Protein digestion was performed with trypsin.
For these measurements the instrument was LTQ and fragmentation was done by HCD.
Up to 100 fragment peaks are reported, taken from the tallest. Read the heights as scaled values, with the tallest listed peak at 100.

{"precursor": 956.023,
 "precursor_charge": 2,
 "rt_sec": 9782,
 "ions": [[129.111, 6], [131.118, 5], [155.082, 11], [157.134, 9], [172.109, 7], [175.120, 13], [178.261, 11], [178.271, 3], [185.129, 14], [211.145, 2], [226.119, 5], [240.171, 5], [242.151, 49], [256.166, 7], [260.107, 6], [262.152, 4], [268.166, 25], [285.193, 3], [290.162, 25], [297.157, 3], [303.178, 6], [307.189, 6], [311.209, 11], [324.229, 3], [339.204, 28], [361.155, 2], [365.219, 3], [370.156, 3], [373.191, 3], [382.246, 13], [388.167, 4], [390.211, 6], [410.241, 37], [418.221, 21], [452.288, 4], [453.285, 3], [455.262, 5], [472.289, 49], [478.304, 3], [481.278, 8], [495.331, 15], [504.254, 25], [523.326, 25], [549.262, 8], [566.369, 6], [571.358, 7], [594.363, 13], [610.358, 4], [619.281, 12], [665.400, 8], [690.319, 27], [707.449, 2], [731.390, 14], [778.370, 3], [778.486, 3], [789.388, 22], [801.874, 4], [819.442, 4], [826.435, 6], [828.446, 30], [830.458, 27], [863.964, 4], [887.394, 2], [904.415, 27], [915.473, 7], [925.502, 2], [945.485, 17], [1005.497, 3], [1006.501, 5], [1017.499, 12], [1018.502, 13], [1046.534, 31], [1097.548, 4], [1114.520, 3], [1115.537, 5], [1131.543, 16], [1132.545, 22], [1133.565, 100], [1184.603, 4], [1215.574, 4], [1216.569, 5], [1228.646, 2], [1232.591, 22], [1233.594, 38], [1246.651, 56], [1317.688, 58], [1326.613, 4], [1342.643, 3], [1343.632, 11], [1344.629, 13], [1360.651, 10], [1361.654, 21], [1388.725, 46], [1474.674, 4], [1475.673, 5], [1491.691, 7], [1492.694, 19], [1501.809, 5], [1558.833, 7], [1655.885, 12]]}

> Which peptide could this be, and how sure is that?
ALAPGLAALSTDVC[Carbamidomethyl]VPISR [high, 99%]

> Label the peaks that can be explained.
y10 at 1133.565, y12 at 1317.688, y11 at 1246.651, internal-GLA at 242.151, y4 at 472.289, y13 at 1388.725, b5 at 410.241, y9 at 1046.534, y16 2+ at 828.446, internal-LAPG at 339.204, y7 at 830.458, b6 at 523.326, internal-PGL at 268.166, y8 at 945.485, a6 at 495.331, b2 at 185.129, y6 at 731.390, a5 at 382.246, y1 at 175.120, b7 at 594.363, y16 at 1655.885, internal-PG at 155.082, a2 at 157.134, b8 at 665.400, b3 at 256.166, y15 at 1558.833, y5 at 571.358, internal-VC[Carbamidomethyl] at 260.107, a7 at 566.369, y14 at 1501.809, internal-APG at 226.119, y4-NH3 at 455.262, y2 at 262.152, y16-H2O 2+ at 819.442, y17 2+ at 863.964, b9 at 778.486, y11-H2O at 1228.646, internal-PI at 211.145

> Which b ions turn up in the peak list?
b2, b3, b5, b6, b7, b8 and b9.

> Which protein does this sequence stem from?
D-lactate dehydrogenase (cytochrome) (dld, Q2K6G3), residues 340 to 358.

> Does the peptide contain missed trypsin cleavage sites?
No missed cleavages.